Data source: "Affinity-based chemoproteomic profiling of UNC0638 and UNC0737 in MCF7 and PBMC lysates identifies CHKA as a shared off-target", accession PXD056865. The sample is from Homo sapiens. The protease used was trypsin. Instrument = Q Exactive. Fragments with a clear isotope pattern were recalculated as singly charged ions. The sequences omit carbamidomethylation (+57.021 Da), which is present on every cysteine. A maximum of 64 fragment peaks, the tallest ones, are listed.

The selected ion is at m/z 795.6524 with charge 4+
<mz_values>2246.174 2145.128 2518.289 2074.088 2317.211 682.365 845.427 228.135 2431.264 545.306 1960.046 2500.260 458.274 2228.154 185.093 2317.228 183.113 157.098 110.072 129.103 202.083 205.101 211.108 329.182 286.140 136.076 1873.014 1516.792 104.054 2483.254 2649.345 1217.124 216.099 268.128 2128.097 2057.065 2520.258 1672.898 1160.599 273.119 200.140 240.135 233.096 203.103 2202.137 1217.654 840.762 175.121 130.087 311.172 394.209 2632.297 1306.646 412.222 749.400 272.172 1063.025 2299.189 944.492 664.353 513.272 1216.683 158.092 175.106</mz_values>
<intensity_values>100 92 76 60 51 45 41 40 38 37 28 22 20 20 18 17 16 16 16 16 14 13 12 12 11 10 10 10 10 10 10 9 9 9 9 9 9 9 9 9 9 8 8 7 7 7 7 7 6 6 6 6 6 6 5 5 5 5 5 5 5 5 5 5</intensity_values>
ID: LNTTTMSNATANSSIRPIFGGTVYHSPVSR
Reliability: 99%
Could also be: none
PTMs: none
Monoisotopic mass: 3178.5829 Da
Error: -0.8 ppm
Explained intensity: 85%
Cleavages seen: 20 of 29
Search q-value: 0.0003
Neutral mass: 3178.580 Da
Stretches of unproven order: L1-N2, S14-I15, P17-I18, F19-T22, P27-S29
Marked peaks: 104.054: Imm-M; 110.072: Imm-H; 136.076: Imm-Y; 157.098: int SP-CO; 158.092: y1-NH3; 175.121: y1; 185.093: int SP; 200.140: a2; 202.083: int SN; 203.103: int TT; 205.101: int TM-CO; 211.108: b2-NH3; 216.099: int NT; 228.135: b2; 233.096: int TM; 273.119: int SNA; 311.172: b3-H2O; 329.182: b3; 412.222: b4-H2O; 458.274: y4; 513.272: b5-H2O; 545.306: y5; 664.353: y6-H2O; 682.365: y6; 749.400: y21³⁺; 845.427: y7; 944.492: y8; 1306.646: y12; 1516.792: y14; 1672.898: y15; 1873.014: y17; 1960.046: y18; 2057.065: y19-NH3; 2074.088: y19; 2128.097: y20-NH3; 2145.128: y20; 2228.154: y21-H2O; 2246.174: y21; 2299.189: y22-H2O; 2317.211: y22; 2431.264: y23; 2500.260: y24-H2O; 2518.289: y24; 2632.297: y25-NH3; 2649.345: y25